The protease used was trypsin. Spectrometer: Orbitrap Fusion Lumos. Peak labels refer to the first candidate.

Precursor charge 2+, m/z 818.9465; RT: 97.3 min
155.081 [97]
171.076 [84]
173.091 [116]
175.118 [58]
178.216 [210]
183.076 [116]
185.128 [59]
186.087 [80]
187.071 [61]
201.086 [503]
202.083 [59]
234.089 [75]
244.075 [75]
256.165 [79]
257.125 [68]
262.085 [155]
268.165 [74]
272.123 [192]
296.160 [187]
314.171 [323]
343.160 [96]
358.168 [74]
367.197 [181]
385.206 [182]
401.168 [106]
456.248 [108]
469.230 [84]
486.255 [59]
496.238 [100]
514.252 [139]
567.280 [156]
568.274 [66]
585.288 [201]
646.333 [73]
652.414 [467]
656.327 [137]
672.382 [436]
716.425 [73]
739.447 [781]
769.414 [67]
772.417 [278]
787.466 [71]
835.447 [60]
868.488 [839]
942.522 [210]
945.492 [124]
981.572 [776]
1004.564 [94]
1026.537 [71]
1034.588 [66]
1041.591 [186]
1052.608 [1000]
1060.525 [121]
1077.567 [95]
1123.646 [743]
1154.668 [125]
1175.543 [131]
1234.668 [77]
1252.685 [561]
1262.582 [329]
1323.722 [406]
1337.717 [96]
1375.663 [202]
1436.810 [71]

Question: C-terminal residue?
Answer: Valine, written V.

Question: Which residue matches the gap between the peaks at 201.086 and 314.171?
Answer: Observed difference: 113.085. Matching residue: leucine or isoleucine (L/I). Residue mass: 113.084.

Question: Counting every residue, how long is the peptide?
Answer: Residue count: 16.

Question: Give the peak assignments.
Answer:
173.091 → a2
183.076 → b2-H2O
185.128 → int. AL
201.086 → b2
256.165 → int. ALA
272.123 → int. AEA
296.160 → b3-H2O
314.171 → b3
343.160 → int. AEAA
367.197 → b4-H2O
385.206 → b4
486.255 → a5
496.238 → b5-H2O
514.252 → b5
567.280 → b6-H2O
585.288 → b6
652.414 → y6
656.327 → b7
739.447 → y7
769.414 → b8
868.488 → y8
981.572 → y9
1034.588 → y10-H2O
1052.608 → y10
1123.646 → y11
1234.668 → y12-H2O
1252.685 → y12
1323.722 → y13
1436.810 → y14

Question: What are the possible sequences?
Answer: EALAEAALESPRPALV, confident, 99%

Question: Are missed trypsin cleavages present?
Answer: No, none.

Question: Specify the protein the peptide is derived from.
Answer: Na(+)/H(+) exchange regulatory cofactor NHE-RF1 (NHERF1, O14745), residues 271 to 286.

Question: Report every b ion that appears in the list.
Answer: b2, b3, b4, b5, b6, b7 and b8.